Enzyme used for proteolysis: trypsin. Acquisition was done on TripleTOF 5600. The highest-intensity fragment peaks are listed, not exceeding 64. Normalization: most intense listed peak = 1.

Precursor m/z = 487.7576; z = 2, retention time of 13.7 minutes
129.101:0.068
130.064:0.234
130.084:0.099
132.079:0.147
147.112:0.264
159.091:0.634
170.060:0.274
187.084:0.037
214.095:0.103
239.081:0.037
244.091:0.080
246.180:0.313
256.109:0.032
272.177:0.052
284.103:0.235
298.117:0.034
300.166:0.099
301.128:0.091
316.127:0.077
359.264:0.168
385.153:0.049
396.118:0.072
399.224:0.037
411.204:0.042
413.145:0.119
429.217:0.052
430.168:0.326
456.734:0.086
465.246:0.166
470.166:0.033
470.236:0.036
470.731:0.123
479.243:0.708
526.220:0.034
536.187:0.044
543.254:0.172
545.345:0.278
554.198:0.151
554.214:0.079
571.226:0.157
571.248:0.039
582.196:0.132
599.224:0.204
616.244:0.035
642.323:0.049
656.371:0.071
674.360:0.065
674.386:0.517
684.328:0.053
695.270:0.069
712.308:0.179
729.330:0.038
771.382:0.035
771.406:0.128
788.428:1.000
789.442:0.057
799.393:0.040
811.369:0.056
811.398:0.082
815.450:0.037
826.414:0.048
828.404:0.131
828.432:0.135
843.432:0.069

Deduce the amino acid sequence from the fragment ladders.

The precursor is at m/z 487.7576, its charge is 2+, and its neutral mass is 973.501 Da.

Stepping through the y ions from the C-terminus, beginning from water plus a proton (19.018):
y1 147.112: +128.094 = K
y2 246.180: +99.068 = V
y3 359.264: +113.084 = L/I
y4 545.345: +186.081 = W
y5 674.386: +129.041 = E
y6 788.428: +114.042 = N
Gap from the last y ion to MH+: 186.08 = W

b ladder as read from the N-terminus, with a proton (1.007) as the base:
b2 301.128: +300.121 = a gap that could be H + Y, or N + W
b3 430.168: +129.040 = E
b4 616.244: +186.076 = W
b5 729.330: +113.086 = L/I
b6 828.404: +99.074 = V
Gap from the last b ion to MH+ - H2O: 128.09 = K

So the match is WNEWLVK, and its mass works out to 973.502 Da. The masses do not tell L from I, so that choice is not read from the ladders.

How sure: firm, 99%
Ions assigned:
147.112  y_1
246.180  y_2
359.264  y_3
545.345  y_4
674.386  y_5
788.428  y_6
301.128  b_2
430.168  b_3
616.244  b_4
729.330  b_5
828.404  b_6
129.101  y_1-H2O
130.084  y_1-NH3
656.371  y_5-H2O
771.406  y_6-NH3
284.103  b_2-NH3
413.145  b_3-NH3
599.224  b_4-NH3
712.308  b_5-NH3
811.369  b_6-NH3
479.243  precursor-NH3++
244.091  internal NE
298.117  internal EW-H2O
316.127  internal EW
543.254  internal NEWL
159.091  imm W